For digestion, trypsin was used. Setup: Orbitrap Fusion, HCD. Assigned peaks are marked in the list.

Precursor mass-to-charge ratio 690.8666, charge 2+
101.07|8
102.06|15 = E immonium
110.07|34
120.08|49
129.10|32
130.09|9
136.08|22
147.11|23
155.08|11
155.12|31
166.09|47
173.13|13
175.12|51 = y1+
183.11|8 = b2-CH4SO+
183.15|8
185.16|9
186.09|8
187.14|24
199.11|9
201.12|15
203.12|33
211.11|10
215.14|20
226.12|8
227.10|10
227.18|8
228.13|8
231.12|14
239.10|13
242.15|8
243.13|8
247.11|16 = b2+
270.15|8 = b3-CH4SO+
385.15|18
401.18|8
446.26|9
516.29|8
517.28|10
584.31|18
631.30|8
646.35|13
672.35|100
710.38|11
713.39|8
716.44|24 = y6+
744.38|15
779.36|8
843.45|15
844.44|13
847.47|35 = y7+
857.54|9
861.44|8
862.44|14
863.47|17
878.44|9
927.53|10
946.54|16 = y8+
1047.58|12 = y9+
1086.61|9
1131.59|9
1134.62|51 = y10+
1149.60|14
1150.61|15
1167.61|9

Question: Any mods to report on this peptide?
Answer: Yes, it bears oxidation on M2.

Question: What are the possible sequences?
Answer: VM[Oxidation]STVMSELIVR 99%

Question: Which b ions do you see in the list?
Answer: b2.

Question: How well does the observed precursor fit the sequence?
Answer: We calculate m/z 690.8649, so the error is +2.5 ppm.

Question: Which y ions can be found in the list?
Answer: y1, y6, y7, y8, y9 and y10.